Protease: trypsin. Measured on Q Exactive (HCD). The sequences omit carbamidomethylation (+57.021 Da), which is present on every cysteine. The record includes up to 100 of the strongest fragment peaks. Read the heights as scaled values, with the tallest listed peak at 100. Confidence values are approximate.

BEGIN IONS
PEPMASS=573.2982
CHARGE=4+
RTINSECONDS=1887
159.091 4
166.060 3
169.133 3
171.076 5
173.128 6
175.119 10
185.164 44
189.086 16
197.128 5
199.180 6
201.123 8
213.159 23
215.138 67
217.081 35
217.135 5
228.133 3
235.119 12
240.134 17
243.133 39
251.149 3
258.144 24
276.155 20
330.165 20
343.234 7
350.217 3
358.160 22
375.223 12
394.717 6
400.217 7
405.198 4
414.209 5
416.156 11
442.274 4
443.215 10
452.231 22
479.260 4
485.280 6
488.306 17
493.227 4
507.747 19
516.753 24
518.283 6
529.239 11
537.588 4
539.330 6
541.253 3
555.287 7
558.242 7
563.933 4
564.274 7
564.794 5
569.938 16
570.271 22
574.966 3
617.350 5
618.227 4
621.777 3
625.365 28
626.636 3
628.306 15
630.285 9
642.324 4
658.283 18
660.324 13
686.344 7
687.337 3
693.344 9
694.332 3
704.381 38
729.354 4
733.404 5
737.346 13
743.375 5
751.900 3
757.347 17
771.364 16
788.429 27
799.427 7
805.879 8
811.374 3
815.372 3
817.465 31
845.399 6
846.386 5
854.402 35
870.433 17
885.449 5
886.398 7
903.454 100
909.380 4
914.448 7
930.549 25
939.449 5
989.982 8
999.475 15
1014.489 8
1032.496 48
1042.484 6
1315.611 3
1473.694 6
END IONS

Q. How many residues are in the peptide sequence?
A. It contains 20 residues.

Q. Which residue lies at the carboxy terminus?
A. Residue: arginine (R).

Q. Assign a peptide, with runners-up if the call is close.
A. VLVTGLPHSASWQDLKDHMR
Conf.: 99%

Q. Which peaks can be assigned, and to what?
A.
159.09,immonium W
175.12,y1
185.16,a2
213.16,b2
400.22,y6(2+)
443.22,y3
537.59,y13(3+)
558.24,y4
569.94,y14(3+)
570.27,y14(3+) M+1
626.64,y16(3+)
660.32,y17(3+)
686.34,y5
693.34,y18(3+)
737.35,y12(2+)
799.43,y6
805.88,y13(2+)
845.40,y14-18(2+)
854.40,y14(2+)
914.45,y7
939.45,y16(2+)
989.98,y17(2+)
1315.61,y10
1473.69,y12

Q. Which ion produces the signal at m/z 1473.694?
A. That peak, m/z 1473.694, is y12: the last 12 residues (SASWQDLKDHMR), charge 1+.

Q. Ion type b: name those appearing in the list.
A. b2.

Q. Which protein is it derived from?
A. Serine/arginine-rich-splicing factor SR34-like isoform X1 (LOC104245536, A0A1U7Y5Q7, Nicotiana sylvestris), residues 113 to 132; it is shared, with other genes numbering 2.